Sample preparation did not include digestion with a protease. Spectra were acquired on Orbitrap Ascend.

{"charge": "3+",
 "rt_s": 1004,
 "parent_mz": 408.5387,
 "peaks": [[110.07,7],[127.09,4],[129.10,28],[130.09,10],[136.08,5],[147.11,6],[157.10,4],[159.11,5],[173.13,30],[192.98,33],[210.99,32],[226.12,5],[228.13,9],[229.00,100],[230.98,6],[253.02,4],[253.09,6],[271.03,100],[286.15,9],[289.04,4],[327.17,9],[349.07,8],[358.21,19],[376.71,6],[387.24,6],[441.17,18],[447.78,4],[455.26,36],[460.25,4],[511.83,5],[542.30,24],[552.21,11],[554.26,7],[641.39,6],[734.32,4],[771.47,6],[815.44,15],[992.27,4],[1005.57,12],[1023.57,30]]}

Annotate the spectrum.
y1 +K at 147.11, y3 +PN at 358.21, y4 +P at 455.26, y4++ at 228.13, y5 +S at 542.30, b4 at 441.17, b5 +L at 554.26, y1-H2O at 129.10, y1-NH3 at 130.09, y6-NH3++ at 327.17, immonium H at 110.07

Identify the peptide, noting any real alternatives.
STHDLQSPPNK
Probability: 99%

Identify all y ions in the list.
y1, y3, y4 and y5.